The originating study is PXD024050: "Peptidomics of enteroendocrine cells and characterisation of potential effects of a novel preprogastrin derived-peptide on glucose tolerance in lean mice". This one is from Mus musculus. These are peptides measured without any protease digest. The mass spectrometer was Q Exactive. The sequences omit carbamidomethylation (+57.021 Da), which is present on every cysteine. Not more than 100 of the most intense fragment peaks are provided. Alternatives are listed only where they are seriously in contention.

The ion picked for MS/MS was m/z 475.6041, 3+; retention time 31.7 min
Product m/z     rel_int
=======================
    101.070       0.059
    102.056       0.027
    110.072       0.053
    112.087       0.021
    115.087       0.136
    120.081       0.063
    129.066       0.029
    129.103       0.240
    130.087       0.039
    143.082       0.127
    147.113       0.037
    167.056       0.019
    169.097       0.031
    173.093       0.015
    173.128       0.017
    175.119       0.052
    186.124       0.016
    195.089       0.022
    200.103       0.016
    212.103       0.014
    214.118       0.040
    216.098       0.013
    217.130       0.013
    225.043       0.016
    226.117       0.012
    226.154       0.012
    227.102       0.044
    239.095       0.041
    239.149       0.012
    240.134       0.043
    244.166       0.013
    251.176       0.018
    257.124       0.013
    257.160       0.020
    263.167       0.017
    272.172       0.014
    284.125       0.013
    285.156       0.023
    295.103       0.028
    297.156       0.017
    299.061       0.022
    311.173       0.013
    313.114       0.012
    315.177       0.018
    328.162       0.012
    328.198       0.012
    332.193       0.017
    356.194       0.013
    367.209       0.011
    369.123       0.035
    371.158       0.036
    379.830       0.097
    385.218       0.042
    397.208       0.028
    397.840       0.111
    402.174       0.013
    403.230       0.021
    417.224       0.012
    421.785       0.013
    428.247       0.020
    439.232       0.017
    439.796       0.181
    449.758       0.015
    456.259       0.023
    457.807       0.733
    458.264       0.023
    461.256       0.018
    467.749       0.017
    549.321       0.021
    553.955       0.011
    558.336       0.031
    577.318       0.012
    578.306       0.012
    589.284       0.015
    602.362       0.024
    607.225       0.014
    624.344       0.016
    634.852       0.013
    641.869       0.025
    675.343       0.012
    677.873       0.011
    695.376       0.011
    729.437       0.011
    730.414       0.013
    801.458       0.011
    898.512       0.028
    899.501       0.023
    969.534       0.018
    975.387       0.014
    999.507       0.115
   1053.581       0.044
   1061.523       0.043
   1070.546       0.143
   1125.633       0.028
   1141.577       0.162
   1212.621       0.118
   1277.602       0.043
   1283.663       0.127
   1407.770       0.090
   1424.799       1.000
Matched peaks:
147.113: y(1) +K
332.193: y(3) +GQ
403.230: y(4) +A
602.362: y(6) +KA
730.414: y(7) +Q
801.458: y(8) +A
898.512: y(9) +P
449.758: y(9)++
969.534: y(10) +A
549.321: y(11)++ +K
641.869: y(13)++ +GQ
428.247: y(13)+++
143.082: b(2) +AA
200.103: b(3) +G
328.162: b(4) +Q
456.259: b(5) +K
624.344: b(7) +AP
695.376: b(8) +A
129.103: y(1)-H2O
130.087: y(1)-NH3
257.160: y(2)-H2O
385.218: y(4)-H2O
439.232: b(5)-NH3
115.087: a(2)
1424.799: precursor
101.070: Q immonium
Putative peptide: AAGQKAPAQKAAGQK
Certainty: highly likely, 90%
Modifications: none | Chemical formula: C60H105N21O19 | Mass error: +0.6 ppm | Share of listed intensity explained: 38% | Backbone bonds with an ion: 11 of 14 | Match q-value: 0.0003 | Residues the ladder does not order: K10-A11, G13-Q14